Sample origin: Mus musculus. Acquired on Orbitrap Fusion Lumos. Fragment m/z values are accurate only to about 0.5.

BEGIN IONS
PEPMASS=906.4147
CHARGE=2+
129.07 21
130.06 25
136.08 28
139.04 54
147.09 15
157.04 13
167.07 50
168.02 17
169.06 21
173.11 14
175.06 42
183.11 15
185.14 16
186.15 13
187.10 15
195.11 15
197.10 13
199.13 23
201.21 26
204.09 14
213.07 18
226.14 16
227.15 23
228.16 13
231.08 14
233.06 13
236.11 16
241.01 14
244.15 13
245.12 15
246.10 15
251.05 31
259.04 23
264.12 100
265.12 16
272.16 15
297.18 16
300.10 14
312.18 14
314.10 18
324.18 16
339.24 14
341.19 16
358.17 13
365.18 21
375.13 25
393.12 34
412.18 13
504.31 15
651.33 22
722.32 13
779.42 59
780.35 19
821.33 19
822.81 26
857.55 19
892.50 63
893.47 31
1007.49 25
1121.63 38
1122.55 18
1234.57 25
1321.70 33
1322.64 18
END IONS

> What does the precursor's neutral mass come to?
1810.815 Da, the result of (m/z minus 1.00728) times 2.

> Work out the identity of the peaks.
y1 +R at 175.06, y3 +SL at 375.13, y4 +E at 504.31, y5 +F at 651.33, y6 +A at 722.32, y7 +G at 779.42, y8 +L at 892.50, y9 +D at 1007.49, y10 +N at 1121.63, y11 +L at 1234.57, y12 +S at 1321.70, y15(2+) +PPE at 822.81, y1-H2O at 157.04, y3-NH3 at 358.17, b2-H3PO4 at 167.07, b3-H3PO4 at 264.12, b4-H3PO4 at 393.12, p-H3PO4(2+) at 857.55, y7 isotope at 780.35, y8 isotope at 893.47, y10 isotope at 1122.55, y12 isotope at 1322.64

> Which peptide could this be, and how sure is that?
S(ph)PPESLNDLGAFESLR [95%]